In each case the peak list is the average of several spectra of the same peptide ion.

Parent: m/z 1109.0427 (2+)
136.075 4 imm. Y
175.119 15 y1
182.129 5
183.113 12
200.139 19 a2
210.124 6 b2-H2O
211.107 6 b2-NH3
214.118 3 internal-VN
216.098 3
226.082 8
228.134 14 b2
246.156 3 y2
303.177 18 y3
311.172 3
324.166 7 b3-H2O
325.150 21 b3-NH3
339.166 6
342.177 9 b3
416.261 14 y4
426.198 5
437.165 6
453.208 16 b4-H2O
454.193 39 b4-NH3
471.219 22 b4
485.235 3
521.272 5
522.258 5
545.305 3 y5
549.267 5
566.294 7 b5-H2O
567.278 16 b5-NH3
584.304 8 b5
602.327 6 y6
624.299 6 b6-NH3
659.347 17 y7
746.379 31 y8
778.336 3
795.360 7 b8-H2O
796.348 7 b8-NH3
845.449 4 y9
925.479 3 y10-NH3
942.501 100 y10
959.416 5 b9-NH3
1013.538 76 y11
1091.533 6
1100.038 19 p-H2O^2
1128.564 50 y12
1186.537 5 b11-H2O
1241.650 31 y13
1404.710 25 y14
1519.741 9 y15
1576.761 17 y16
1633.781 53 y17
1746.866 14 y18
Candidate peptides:
  QVNELGGDYLDAPVSGGEIGAR | firm
PTMs: none; Formula: C94H149N27O35; Bond coverage: 20 of 21; Order taken from the database: Q1-V2

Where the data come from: The sample under study is from Escherichia coli. For these spectra the fragmentation method was HCD.